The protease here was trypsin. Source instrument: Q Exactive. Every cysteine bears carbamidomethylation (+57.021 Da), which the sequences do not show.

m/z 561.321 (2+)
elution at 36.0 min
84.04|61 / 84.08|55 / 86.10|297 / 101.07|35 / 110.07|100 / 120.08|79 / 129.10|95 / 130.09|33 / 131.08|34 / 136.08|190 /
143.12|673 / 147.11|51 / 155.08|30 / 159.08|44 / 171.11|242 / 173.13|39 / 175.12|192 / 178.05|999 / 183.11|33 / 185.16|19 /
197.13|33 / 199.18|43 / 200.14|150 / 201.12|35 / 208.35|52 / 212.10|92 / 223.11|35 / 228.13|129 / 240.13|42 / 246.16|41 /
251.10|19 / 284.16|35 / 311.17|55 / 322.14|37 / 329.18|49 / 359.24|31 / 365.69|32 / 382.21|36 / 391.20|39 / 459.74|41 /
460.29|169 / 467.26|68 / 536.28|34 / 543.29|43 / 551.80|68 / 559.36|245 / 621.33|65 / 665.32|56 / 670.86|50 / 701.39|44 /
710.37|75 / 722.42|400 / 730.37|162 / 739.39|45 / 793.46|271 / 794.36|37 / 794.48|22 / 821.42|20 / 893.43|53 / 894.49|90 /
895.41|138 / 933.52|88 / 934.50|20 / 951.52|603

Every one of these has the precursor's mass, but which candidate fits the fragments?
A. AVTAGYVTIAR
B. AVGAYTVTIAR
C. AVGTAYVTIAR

The answer is C.

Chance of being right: 99%
Ion assignments: 86.10 = imm(L/I), 131.08 = int. GT-CO, 136.08 = imm(Y), 143.12 = a2+, 159.08 = int. GT, 171.11 = b2+, 173.13 = int. VT-CO, 175.12 = y1+, 183.11 = int. VT-H2O, 200.14 = a3+, 201.12 = int. VT, 228.13 = b3+, 246.16 = y2+, 311.17 = b4-H2O+, 329.18 = b4+, 359.24 = y3+, 382.21 = b5-H2O+, 460.29 = y4+, 467.26 = y9-H2O++, 559.36 = y5+, 722.42 = y6+, 793.46 = y7+, 933.52 = y9-H2O+, 934.50 = y9-NH3+, 951.52 = y9+